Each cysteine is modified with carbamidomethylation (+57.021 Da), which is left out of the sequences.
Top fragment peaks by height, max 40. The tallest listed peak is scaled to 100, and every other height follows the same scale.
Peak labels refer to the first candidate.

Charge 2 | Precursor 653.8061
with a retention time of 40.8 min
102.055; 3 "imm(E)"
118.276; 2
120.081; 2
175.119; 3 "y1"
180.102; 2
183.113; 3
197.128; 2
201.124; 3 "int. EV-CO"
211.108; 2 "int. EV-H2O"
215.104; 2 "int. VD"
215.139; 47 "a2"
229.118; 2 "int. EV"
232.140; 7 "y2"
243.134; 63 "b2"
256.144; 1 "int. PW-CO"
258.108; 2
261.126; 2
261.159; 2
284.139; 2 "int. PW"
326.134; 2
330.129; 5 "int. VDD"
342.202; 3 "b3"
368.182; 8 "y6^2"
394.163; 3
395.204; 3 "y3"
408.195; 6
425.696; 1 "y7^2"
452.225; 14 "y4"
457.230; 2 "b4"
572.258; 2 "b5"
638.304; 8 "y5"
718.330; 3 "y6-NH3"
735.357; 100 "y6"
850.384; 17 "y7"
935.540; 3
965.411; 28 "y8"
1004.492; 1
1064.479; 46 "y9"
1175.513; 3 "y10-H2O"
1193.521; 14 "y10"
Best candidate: IEVDDPWGYGR (almost certain, 99%)
Elemental formula: C59H83N15O19 | Precursor mass error: -1.0 ppm | Matched intensity: 93% | Bond coverage: 10 of 10 | Source protein: Cytochrome c oxidase subunit 1 (ctaD, D6AX10) | Residues: 509-519 | Species: Streptomyces albidoflavus

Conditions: Proteins were proteolysed with trypsin. Note that the data were acquired on Orbitrap Exploris 480 with HCD fragmentation.